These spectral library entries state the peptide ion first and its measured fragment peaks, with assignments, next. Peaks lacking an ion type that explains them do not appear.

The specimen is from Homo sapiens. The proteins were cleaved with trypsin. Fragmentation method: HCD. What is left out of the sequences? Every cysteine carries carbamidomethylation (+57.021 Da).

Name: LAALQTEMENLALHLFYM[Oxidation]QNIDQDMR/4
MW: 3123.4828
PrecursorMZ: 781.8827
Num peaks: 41
120.082 5 immonium F
136.076 10 immonium Y
157.134 16 a2
175.119 7 y1
185.129 26 b2
231.098 4 internal-TE
243.109 5 internal-QN
256.166 31 b3
276.102 4 internal-M[Oxidation]Q
306.161 25 y2
341.255 10 a4
369.250 12 b4
389.182 5 y6²⁺
390.146 4 internal-M[Oxidation]QN
421.186 8 y3
439.167 4 internal-YM[Oxidation]Q
497.311 10 b5
549.246 21 y4
583.752 4 y9²⁺
656.771 4 y10-NH3²⁺
664.274 100 y5
727.402 5 b7
768.399 9 b14²⁺
777.358 41 y6
824.940 9 b15²⁺
874.370 6 y7-NH3
889.966 6 b16-NH3²⁺
891.399 22 y7
898.482 11 b16²⁺
947.436 4 y15-NH3²⁺
955.954 5 y15²⁺
956.453 7 y15²⁺ iso1
971.503 5 b17-NH3²⁺
980.000 7 b17²⁺
1002.440 5 y8-NH3
1019.460 11 y8
1053.530 5 b18²⁺
1101.524 7 b10
1174.574 5 b20²⁺
1175.075 9 b20²⁺ iso1
1214.610 3 b11
P(correct): 0.99

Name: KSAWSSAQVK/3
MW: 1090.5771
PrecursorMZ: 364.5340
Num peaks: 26
129.103 47 y1-H2O
130.086 14 y1-NH3
147.113 29 y1
159.092 71 immonium W
216.135 7 b2
228.617 8 b4-NH3²⁺
237.129 11 b4²⁺
246.182 43 y2
287.136 27 internal-SAQ
287.172 15 b3
299.173 7 internal-AQV
345.154 7 internal-SAW
356.231 21 y3-H2O
357.213 34 y3-NH3
374.169 9 internal-SSAQ
374.241 27 y3
386.206 8 internal-SAQV
445.279 77 y4
455.244 8 b4-H2O
473.254 22 b4
514.295 7 y5-H2O
532.310 100 y5
542.274 15 b5-H2O
560.285 7 b5
601.331 10 y6-H2O
619.342 44 y6
P(correct): 0.99

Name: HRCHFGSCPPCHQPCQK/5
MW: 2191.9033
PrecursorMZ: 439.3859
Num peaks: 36
101.071 12 immonium Q
110.071 90 immonium H
120.080 33 immonium F
129.102 32 y1-H2O
130.086 11 y1-NH3
133.042 57 immonium C(cam)
147.112 13 y1
230.094 19 internal-CP-CO
257.159 11 y2-H2O
258.089 27 internal-CP
258.143 18 y2-NH3
266.123 11 internal-HQ
275.169 10 y2
296.130 33 b4²⁺
298.095 23 internal-CH
369.663 26 b5²⁺
384.505 12 y9³⁺
386.146 13 internal-QPC
395.146 11 internal-PCH
398.174 53 b6²⁺
426.152 13 internal-CHQ
432.684 69 b7-H2O²⁺
435.199 19 y3
441.689 69 b7²⁺
479.202 24 y7²⁺
512.699 30 b8-H2O²⁺
521.705 42 b8²⁺
523.205 22 internal-PCHQ
527.728 77 y8²⁺
532.251 100 y4
576.254 68 y9²⁺
591.253 47 b4
620.256 15 internal-PPCHQ
643.282 19 y5-NH3
797.366 26 y6
957.396 10 y7
P(correct): 0.99

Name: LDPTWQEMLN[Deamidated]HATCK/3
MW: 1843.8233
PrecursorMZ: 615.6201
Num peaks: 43
110.072 9 immonium H
129.103 10 y1-H2O
130.087 7 y1-NH3
147.113 14 y1
159.092 41 immonium W
171.114 39 internal-PT-CO
181.097 8 internal-PT-H2O
199.109 37 internal-PT
201.124 52 a2
229.119 48 b2
258.109 5 internal-QE
260.141 19 internal-TW-CO
270.125 7 internal-TW-H2O
288.135 13 internal-TW
314.136 6 internal-DPT
315.146 14 internal-WQ
488.224 8 y8²⁺
513.245 11 internal-PTWQ
539.581 100 y13³⁺
599.262 7 y5-NH3
607.771 12 y10-H2O²⁺
608.266 34 y10-NH3²⁺
642.290 20 internal-PTWQE
701.307 18 y11-NH3²⁺
701.802 20 y11-NH3²⁺ iso1
709.816 49 y11²⁺
714.294 6 y6-NH3
731.317 29 y6
751.335 6 y12-H2O²⁺
751.832 12 y12-NH3²⁺
760.340 34 y12²⁺
760.841 42 b13-H2O²⁺
773.333 8 internal-PTWQEM
799.860 6 y13-H2O²⁺
800.360 12 y13-NH3²⁺
808.867 55 y13²⁺
809.368 65 y13²⁺ iso1
844.399 24 y7
975.443 26 y8
1086.473 8 y9-H2O
1104.487 35 y9
1215.519 15 y10-NH3
1232.545 20 y10
P(correct): 0.99

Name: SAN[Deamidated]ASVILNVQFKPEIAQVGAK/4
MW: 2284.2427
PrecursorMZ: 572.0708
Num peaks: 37
120.082 30 immonium F
129.103 40 y1-H2O
131.082 31 a2
147.113 10 y1
159.077 28 b2
186.124 11 internal-NV-CO
199.181 52 internal-IL-CO
214.120 12 internal-NV
227.176 24 internal-IL
228.135 28 internal-LN
256.093 12 b3-H2O
274.104 22 b3
275.174 13 y3
276.171 18 internal-FK
341.220 22 internal-ILN
342.178 10 internal-NVQ
345.141 9 b4
374.241 11 y4
414.163 13 b5-H2O
456.762 9 y9²⁺
513.232 31 b6-H2O
520.810 12 y10²⁺
531.244 21 b6
594.347 12 y11²⁺
626.314 12 b7-H2O
644.332 13 b7
649.369 24 y12-H2O²⁺
649.867 39 y12-NH3²⁺
658.375 27 y12²⁺
707.908 23 y13²⁺
764.931 50 y14²⁺
812.959 15 y15-NH3²⁺
821.474 39 y15²⁺
878.015 20 y16²⁺
912.519 100 y9
1040.609 15 y10
1187.684 13 y11
P(correct): 0.99